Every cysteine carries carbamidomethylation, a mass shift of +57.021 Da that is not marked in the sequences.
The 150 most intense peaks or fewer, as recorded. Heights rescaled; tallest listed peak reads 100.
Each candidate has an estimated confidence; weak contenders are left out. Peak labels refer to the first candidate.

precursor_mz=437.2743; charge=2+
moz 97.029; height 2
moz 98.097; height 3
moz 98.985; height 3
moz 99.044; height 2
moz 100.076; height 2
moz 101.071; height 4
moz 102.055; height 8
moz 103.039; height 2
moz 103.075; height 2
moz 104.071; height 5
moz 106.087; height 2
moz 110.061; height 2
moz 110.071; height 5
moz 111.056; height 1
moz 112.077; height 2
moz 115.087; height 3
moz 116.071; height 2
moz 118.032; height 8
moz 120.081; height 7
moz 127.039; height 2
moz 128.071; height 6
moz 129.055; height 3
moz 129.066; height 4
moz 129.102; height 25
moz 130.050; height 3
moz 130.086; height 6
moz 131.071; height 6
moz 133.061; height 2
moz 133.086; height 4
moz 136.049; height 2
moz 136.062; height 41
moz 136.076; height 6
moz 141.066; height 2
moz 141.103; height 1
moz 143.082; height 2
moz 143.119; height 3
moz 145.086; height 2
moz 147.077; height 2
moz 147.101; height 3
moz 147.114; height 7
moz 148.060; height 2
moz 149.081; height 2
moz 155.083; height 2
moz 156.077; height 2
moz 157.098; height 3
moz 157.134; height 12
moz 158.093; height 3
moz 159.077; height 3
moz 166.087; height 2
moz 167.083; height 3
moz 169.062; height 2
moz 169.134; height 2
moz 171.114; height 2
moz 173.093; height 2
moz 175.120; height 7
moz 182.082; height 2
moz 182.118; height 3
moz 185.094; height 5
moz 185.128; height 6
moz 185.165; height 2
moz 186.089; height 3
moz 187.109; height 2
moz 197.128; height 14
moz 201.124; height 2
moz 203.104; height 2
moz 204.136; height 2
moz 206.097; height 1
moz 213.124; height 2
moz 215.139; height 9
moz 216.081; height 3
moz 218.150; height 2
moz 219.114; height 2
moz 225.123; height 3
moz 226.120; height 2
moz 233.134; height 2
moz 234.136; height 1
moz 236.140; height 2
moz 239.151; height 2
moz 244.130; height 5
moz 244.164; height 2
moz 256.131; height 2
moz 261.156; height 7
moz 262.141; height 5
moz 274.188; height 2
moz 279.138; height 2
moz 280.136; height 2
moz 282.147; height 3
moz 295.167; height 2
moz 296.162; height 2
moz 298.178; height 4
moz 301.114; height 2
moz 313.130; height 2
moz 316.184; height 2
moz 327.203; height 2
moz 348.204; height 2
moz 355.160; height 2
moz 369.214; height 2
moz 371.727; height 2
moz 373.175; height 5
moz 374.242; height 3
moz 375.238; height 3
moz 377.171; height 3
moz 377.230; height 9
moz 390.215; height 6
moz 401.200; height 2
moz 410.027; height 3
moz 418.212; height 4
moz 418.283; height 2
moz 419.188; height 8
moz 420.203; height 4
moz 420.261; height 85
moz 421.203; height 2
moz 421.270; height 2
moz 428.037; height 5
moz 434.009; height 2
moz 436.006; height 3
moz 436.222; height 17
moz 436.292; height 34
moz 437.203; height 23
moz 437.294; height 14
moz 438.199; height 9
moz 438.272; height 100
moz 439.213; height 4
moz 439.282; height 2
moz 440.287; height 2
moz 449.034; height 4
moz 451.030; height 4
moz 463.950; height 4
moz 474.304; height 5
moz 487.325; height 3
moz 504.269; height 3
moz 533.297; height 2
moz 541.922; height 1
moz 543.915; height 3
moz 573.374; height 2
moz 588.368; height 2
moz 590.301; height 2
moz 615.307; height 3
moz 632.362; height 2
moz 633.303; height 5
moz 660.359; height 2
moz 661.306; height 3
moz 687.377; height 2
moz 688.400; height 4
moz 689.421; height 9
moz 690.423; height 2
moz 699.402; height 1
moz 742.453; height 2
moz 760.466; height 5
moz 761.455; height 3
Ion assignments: 147.114 y(1) +K, 261.156 y(2) +N, 374.242 y(3) +I, 487.325 y(4) +L, 244.164 y(4)++, 588.368 y(5) +T, 689.421 y(6) +T, 760.466 y(7) +A, 185.128 b(2) +IA, 129.102 y(1)-H2O, 130.086 y(1)-NH3, 244.130 y(2)-NH3, 742.453 y(7)-H2O, 371.727 y(7)-H2O++, 369.214 b(4)-H2O, 157.134 a(2), 690.423 y(6) iso1
Candidates:
1) IATTLINK - 90%
Modified residues: none | Mass error: +1.1 ppm | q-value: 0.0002 | Residues whose order the peaks leave open: none

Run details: The proteins were cleaved with trypsin. Recorded with HCD fragmentation (instrument: Orbitrap Exploris 240).